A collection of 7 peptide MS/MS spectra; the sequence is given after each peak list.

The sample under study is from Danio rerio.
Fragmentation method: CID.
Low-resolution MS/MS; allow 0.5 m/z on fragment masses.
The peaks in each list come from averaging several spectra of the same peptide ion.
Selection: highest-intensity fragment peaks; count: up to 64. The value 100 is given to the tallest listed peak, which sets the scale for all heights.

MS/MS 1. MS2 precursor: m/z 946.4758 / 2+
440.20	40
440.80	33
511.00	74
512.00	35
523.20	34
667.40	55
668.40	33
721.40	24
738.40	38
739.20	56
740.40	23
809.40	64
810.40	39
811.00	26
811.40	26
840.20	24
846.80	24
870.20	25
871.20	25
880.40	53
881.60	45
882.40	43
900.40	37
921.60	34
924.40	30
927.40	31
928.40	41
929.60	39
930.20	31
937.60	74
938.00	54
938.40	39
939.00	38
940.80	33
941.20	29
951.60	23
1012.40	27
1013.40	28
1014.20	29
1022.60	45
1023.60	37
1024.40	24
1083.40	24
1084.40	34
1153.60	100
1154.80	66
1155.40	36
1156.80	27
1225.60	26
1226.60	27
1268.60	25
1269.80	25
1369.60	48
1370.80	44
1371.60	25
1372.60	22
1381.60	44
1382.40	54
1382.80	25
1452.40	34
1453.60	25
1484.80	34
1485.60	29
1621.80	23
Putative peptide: KAAHDTDMAAAAAGVAPAPR (very high, 99%)
Bonds covered: 15 of 19 | Residues whose order the peaks leave open: K1-A2, G14-V15, P17-A18, P19-R20
Fragment matches:
  440.20 y(4)
  440.80 y(10)++
  523.20 b(5)
  667.40 y(7)
  721.40 y(8)-NH3 or b(7)-H2O
  738.40 y(8)
  739.20 b(7)
  809.40 y(9)
  810.40 y(9) isotope
  811.00 b(18)++
  846.80 y(18)++
  870.20 b(8)
  880.40 y(10)
  937.60 p-H2O++
  951.60 y(11)
  1012.40 b(10)
  1022.60 y(12)
  1023.60 y(12) isotope
  1083.40 b(11)
  1153.60 y(13)
  1225.60 b(13)
  1268.60 y(14)
  1369.60 y(15)
  1381.60 b(15)
  1484.80 y(16)
  1621.80 y(17)

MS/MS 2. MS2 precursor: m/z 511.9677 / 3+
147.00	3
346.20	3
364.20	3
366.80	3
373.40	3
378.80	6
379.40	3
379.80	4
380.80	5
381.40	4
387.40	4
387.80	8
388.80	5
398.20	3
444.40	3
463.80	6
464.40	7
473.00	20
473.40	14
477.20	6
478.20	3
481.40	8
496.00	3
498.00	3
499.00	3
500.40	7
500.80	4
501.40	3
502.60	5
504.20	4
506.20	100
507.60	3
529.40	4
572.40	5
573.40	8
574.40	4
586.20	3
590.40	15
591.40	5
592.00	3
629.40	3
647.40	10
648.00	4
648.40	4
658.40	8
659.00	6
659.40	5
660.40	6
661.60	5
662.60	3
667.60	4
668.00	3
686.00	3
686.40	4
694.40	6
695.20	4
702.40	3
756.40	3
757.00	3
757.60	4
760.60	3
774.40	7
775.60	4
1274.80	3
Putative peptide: ISYLLGLNSAELLK (very high, 99%)
Bonds covered: 11 of 13 | Residues whose order the peaks leave open: I1-S2, A10-E11
Fragment matches:
  346.20 b(3)-H2O
  364.20 b(3)
  373.40 y(3)
  380.80 b(7)++
  387.80 y(7)++
  444.40 y(8)++
  473.00 y(9)++
  477.20 b(4)
  481.40 b(9)++
  506.20 p-H2O+++
  529.40 y(10)++
  573.40 y(5)
  590.40 b(5)
  591.40 b(5) isotope
  647.40 b(6)
  660.40 y(6)
  667.60 y(12)++
  694.40 b(13)++
  756.40 y(7)-H2O
  760.60 b(7)
  774.40 y(7)
  775.60 y(7) isotope
  1274.80 b(12)

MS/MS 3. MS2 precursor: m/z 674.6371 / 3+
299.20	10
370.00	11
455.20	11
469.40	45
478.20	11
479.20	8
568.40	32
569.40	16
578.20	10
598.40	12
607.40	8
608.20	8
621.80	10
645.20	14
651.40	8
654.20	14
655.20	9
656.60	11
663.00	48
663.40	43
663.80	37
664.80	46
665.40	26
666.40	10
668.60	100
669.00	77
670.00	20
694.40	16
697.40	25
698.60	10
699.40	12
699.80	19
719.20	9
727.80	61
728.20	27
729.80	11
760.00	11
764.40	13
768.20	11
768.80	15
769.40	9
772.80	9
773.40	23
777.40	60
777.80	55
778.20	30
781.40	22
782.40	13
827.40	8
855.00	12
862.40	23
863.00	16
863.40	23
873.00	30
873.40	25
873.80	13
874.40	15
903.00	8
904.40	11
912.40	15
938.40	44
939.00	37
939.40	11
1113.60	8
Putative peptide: AQVAVVEGDDEQSSEEAMK (very high, 99%)
Bonds covered: 11 of 18 | Residues whose order the peaks leave open: A1-V3, A4-V5, G8-E11, E16-A17
Fragment matches:
  299.20 b(3)
  469.40 b(5)
  478.20 y(4)
  568.40 b(6)
  569.40 b(6) isotope
  607.40 y(5)
  663.40 y(12)++
  664.80 b(13)++
  668.60 p-H2O+++
  694.40 y(6)
  697.40 b(7)
  698.60 b(7) isotope
  727.80 y(13)++
  772.80 b(15)++
  777.40 y(14)++
  781.40 y(7)
  782.40 y(7) isotope
  862.40 y(16)++
  873.00 b(17)++
  938.40 b(18)++
  1113.60 b(11)

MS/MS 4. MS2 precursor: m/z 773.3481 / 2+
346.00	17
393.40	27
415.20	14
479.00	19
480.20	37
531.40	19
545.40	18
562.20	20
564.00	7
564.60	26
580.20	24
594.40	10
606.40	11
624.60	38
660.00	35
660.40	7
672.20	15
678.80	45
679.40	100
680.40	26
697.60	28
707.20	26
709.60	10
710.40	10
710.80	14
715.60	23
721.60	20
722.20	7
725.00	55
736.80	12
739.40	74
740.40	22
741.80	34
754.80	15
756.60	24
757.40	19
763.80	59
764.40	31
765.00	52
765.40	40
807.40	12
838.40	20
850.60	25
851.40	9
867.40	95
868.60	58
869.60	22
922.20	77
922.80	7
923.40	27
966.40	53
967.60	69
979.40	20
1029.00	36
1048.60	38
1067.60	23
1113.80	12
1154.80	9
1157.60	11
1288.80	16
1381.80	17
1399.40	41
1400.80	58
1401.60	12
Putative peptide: Q[Gln->pyro-Glu]M[Oxidation]SSFVQDGSSFVK (very high, 99%)
Bonds covered: 9 of 13 | Residues whose order the peaks leave open: Q1-S3, S4-F5, F12-V13
Fragment matches:
  346.00 b(3)
  393.40 y(3)
  415.20 b(4)-H2O
  480.20 y(4)
  562.20 b(5)-H2O
  580.20 b(5)
  679.40 b(6)
  680.40 b(6) isotope
  722.20 y(7)-NH3
  739.40 y(7)
  740.40 y(7) isotope
  764.40 p-H2O++
  807.40 b(7)
  867.40 y(8)
  868.60 y(8) isotope
  922.20 b(8)
  966.40 y(9)
  979.40 b(9)
  1399.40 b(13)

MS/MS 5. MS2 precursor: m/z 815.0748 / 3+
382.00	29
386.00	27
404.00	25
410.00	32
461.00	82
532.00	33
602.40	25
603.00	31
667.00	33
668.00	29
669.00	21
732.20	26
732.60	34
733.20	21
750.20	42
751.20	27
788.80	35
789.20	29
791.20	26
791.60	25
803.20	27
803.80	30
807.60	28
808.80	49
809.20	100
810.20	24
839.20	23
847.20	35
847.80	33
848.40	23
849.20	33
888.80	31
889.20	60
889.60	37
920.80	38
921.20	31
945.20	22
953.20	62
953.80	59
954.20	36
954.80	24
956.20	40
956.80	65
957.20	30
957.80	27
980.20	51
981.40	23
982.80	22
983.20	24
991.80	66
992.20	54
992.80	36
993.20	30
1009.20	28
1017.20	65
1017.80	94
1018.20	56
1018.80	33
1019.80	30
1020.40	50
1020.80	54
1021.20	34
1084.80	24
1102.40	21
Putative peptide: Q[Gln->pyro-Glu]QGIQESLIQSDAQALFAAGEQK (very high, 99%)
Bonds covered: 13 of 22 | Residues whose order the peaks leave open: Q1-Q2, G3-I4, S7-L8, Q10-A15, Q22-K23
Fragment matches:
  382.00 a(4)
  386.00 y(3)-H2O
  404.00 y(3)
  410.00 b(4)
  461.00 y(4)
  532.00 y(5)
  603.00 y(6)
  667.00 b(6)
  732.60 y(14)++
  750.20 y(7)
  751.20 y(7) isotope
  788.80 y(15)++
  791.20 b(15)++
  809.20 p-H2O+++
  847.20 b(16)++
  889.20 y(17)++
  920.80 b(17)++
  953.20 y(18)++
  956.80 b(18)++
  980.20 b(9)
  982.80 b(19)-H2O++
  991.80 b(19)++
  1017.80 y(19)++
  1020.80 b(20)++
  1084.80 b(21)++
  1102.40 y(21)++

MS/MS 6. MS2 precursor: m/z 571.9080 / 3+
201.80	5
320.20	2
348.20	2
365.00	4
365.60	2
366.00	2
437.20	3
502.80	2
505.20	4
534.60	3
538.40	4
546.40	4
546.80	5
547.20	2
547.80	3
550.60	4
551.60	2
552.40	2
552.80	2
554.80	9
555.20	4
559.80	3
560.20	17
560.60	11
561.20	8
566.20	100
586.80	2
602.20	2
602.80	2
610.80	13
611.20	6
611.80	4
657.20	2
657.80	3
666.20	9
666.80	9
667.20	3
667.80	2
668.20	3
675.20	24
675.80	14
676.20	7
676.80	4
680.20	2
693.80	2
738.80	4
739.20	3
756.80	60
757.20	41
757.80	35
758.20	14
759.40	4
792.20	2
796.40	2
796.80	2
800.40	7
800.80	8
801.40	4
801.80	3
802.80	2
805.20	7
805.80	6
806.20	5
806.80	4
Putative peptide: NSYEESMDHLETMK (very high, 99%)
Bonds covered: 4 of 13 | Residues whose order the peaks leave open: E5-K14
Fragment matches:
  566.20 p-H2O+++
  610.80 y(10)++
  666.20 y(11)-H2O++
  675.20 y(11)++
  756.80 y(12)++
  800.80 y(13)++

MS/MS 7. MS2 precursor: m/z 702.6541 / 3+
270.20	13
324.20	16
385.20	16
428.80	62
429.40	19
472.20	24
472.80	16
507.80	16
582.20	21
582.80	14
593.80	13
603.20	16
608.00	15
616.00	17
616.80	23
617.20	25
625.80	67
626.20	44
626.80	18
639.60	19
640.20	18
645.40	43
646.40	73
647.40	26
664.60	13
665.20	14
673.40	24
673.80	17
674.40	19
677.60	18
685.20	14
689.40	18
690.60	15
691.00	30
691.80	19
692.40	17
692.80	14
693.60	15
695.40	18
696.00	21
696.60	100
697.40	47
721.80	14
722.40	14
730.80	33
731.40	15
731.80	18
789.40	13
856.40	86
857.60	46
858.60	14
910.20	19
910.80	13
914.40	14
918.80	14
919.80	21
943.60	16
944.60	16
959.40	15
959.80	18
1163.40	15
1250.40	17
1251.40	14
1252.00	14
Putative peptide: AVVDGSC[Carbamidomethyl]AC[Carbamidomethyl]GDASPIPTSVDK (very high, 99%)
Bonds covered: 10 of 20 | Residues whose order the peaks leave open: A1-V3, G5-S6, G10-D11, P14-I15, P16-K21
Fragment matches:
  270.20 b(3)
  385.20 b(4)
  428.80 y(8)++
  507.80 y(10)++
  582.20 b(12)++
  593.80 y(12)++
  616.80 b(13)-H2O++
  625.80 b(13)++
  646.40 y(6)
  647.40 y(6) isotope
  673.80 y(13)++
  689.40 b(7)
  696.60 p-H2O+++
  730.80 b(15)++
  789.40 y(15)++
  856.40 y(8)
  857.60 y(8) isotope
  918.80 y(18)++
  943.60 y(9)
  959.40 b(10)-H2O or y(19)-H2O++
  1163.40 b(12)
  1250.40 b(13)
  1251.40 b(13) isotope